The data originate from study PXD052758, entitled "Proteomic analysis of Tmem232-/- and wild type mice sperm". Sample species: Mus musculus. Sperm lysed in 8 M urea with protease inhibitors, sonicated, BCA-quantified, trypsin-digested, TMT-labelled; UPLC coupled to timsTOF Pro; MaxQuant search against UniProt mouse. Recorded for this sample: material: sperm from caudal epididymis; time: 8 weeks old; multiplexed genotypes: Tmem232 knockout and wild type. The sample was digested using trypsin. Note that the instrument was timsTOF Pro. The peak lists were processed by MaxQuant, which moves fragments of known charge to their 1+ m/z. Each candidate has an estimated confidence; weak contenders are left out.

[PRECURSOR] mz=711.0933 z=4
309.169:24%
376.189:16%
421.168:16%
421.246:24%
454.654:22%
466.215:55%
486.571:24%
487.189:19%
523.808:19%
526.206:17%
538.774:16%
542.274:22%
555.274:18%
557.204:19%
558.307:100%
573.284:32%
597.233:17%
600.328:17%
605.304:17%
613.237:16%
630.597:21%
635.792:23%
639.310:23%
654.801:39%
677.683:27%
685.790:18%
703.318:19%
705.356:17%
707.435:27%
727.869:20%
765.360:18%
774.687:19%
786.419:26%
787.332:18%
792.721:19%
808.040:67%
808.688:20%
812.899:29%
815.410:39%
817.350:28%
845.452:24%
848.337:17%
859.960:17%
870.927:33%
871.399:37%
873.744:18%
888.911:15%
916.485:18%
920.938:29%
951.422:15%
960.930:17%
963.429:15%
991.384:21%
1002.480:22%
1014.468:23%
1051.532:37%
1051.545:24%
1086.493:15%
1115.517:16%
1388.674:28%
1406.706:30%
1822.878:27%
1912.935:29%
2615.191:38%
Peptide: LIGHHGAEDATDAFHAFHQDLHFVR
Reliability: 0.90
Other possibilities: none
Mods: none
Elemental formula: C128H181N39O36
Precursor error: -3.2 ppm
Bond coverage: 9 of 24
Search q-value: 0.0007
Protein match: Fatty acid desaturase 3 (Fads3, Q9JJE7)
Observed mass: 2840.344 Da
Order not shown by the fragments: G3-H4, G6-E8, D9-A10, T11-D12, A13-F14, H15-F17, H18-Q19, D20-R25
Peaks accounted for: b4+ 421.25, y13+++ 542.27, b5+ 558.31, b13-H2O++ 635.79, y6+ 786.42, y13++ 812.90, b8+ 815.41, y15++ 920.94, y8+ 1051.55, y11-H2O+ 1388.67, y11+ 1406.71, y15-H2O+ 1822.88, y23+ 2615.19